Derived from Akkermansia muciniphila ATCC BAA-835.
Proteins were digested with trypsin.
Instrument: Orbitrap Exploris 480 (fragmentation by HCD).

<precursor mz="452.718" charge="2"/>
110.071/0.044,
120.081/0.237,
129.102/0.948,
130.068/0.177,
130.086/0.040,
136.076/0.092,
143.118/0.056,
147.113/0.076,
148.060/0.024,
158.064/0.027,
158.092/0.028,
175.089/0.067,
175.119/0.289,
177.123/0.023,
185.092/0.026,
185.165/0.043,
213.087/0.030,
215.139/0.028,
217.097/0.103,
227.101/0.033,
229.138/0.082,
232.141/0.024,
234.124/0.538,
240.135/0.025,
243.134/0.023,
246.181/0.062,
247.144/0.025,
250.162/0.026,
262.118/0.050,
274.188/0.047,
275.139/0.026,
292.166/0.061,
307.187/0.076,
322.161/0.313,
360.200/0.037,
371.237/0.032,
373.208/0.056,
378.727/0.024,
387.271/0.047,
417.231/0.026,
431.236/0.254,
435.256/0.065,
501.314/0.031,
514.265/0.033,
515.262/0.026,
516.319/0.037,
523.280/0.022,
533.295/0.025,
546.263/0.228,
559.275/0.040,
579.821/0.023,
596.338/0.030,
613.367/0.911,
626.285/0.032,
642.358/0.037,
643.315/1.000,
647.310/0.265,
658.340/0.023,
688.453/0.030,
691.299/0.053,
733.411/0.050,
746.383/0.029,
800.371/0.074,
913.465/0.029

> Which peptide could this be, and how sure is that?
{"NFPDAQGR": "99%"}

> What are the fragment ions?
643.315,y6
234.124,a2
322.161,y6²⁺
175.119,y1
431.236,y4
120.081,imm. F
546.263,y5
262.118,b2
360.200,y3
626.285,y6-NH3
213.087,int. PD
158.092,y1-NH3
185.092,int. PD-CO
232.141,y2